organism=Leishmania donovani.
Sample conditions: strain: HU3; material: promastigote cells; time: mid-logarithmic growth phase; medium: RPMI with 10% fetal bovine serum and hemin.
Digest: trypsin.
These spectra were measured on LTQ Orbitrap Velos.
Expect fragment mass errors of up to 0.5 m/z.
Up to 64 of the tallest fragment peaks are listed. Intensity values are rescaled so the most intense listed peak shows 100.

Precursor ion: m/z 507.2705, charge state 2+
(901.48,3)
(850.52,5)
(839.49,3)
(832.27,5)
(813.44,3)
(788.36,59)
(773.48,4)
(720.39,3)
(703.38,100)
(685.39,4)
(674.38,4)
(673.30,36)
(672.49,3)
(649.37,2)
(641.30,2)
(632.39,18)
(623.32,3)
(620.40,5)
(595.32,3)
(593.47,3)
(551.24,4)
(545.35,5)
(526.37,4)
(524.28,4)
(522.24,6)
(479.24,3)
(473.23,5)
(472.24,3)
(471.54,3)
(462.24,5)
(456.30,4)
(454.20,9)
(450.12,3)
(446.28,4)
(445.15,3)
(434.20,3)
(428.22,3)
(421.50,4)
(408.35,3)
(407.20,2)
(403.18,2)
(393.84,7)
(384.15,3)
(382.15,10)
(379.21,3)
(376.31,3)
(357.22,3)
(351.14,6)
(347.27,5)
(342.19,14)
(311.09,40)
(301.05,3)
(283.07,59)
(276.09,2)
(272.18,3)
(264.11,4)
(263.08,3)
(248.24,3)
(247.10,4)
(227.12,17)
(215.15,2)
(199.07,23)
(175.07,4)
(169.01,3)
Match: YFASVVAEK, 0.99
Monoisotopic mass: 1012.5229 Da; Precursor error: +3.4 ppm; Share of listed intensity explained: 45%; Backbone bonds with an ion: 7 of 8
Peak labels: 276.09 (y(2)); 283.07 (a(2)); 311.09 (b(2)); 347.27 (y(3)); 382.15 (b(3)); 428.22 (y(4)-H2O); 446.28 (y(4)); 545.35 (y(5)); 632.39 (y(6)); 649.37 (b(6)-H2O); 685.39 (y(7)-H2O); 703.38 (y(7)); 720.39 (b(7)-H2O); 839.49 (a(8)); 850.52 (y(8))